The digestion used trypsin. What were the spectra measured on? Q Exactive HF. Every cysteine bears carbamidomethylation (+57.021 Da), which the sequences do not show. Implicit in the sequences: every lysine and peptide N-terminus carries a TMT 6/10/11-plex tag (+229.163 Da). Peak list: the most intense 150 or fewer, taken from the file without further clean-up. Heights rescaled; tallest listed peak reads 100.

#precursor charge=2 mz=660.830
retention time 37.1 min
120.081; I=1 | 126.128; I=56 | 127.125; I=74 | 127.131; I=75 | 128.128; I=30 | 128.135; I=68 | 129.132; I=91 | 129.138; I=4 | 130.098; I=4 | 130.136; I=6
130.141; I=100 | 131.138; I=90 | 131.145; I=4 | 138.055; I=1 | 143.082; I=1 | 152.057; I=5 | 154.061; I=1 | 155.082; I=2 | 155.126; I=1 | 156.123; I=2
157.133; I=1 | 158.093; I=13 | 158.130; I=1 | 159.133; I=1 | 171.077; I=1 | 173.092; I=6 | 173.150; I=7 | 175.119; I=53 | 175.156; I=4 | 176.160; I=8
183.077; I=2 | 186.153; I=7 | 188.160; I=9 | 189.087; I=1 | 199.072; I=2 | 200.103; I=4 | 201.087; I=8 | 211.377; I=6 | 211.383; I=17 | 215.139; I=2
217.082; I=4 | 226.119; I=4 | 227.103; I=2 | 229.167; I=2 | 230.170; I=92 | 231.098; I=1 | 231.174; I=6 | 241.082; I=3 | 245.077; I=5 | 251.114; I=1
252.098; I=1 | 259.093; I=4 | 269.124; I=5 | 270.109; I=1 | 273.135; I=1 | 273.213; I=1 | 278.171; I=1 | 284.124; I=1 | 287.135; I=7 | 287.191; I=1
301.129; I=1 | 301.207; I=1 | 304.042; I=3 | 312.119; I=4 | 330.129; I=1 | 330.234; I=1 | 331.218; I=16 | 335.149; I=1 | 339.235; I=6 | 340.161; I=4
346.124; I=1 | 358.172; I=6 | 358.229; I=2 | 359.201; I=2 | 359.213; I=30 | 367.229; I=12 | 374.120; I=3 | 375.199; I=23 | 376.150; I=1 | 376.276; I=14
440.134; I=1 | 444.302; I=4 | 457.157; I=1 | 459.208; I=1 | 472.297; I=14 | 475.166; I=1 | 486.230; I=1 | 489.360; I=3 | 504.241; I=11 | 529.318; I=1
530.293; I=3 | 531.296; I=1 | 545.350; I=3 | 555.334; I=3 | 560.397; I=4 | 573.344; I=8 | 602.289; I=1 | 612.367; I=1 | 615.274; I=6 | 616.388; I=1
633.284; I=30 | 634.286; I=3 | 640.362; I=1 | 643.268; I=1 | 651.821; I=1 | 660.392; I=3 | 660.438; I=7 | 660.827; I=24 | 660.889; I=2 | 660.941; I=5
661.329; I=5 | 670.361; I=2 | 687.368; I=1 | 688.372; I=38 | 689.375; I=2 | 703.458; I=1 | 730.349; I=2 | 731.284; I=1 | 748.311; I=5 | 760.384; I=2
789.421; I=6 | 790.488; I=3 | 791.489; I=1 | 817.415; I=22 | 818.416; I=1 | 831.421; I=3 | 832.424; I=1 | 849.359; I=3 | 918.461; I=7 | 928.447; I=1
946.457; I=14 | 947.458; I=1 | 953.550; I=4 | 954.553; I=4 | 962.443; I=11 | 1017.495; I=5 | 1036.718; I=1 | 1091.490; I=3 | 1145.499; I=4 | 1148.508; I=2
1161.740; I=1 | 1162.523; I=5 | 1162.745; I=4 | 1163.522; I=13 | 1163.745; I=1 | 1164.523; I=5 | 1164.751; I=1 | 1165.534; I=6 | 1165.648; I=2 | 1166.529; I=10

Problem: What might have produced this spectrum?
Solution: ELTDEEAER, 0.99

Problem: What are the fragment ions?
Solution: 130.14 is tag reporter | 230.17 is intact tag | 129.13 is tag reporter | 131.14 is tag reporter | 127.13 is tag reporter | 127.13 is tag reporter | 128.14 is tag reporter | 126.13 is tag reporter | 175.12 is y_1 | 688.37 is b_4 | 633.28 is y_5 | 359.21 is b_1 | 128.13 is tag reporter | 660.83 is precursor 2+ | 375.20 is y_3 | 817.42 is b_5 | 331.22 is a_1 | 946.46 is b_6 | 472.30 is b_2 | 158.09 is y_1-NH3 | 504.24 is y_4 | 962.44 is y_8 | 573.34 is b_3 | 201.09 is int(EA) | 287.14 is y_2-NH3 | 918.46 is a_6 | 615.27 is y_5-H2O | 231.17 is intact tag iso1 | 358.17 is y_3-NH3 | 789.42 is a_5 | 173.09 is int(EA-CO) | 130.14 is tag reporter | 245.08 is int(DE) | 1017.50 is b_7 | 661.33 is precursor 2+ iso1 | 748.31 is y_6 | 259.09 is int(EE) | 444.30 is a_2 | 217.08 is int(TD) | 129.14 is tag reporter | 131.15 is tag reporter | 312.12 is int(EEA-H2O) | 849.36 is y_7 | 634.29 is y_5 iso1 | 555.33 is b_3-H2O | 374.12 is int(DEE) | 545.35 is a_3 | 241.08 is int(EE-H2O) | 183.08 is int(EA-H2O) | 689.38 is b_4 iso1 | 670.36 is b_4-H2O | 199.07 is int(TD-H2O) | 215.14 is int(LT) | 486.23 is y_4-H2O | 346.12 is int(TDE) | 731.28 is y_6-NH3 | 231.10 is int(EE-CO) | 818.42 is b_5 iso1 | 459.21 is int(LTDE) | 651.82 is precursor-H2O 2+ | 330.13 is int(EEA) | 475.17 is int(TDEE) | 928.45 is b_6-H2O | 189.09 is int(TD-CO) | 947.46 is b_6 iso1
Further peaks fit a co-eluting peptide: HYTEAIK, charge 2, m/z 660.39; its peaks: 376.28 is y_1 | 489.36 is y_2 | 530.29 is b_2 | 560.40 is y_3 | 760.38 is b_4 | 790.49 is y_5 | 831.42 is b_5 | 953.55 is y_6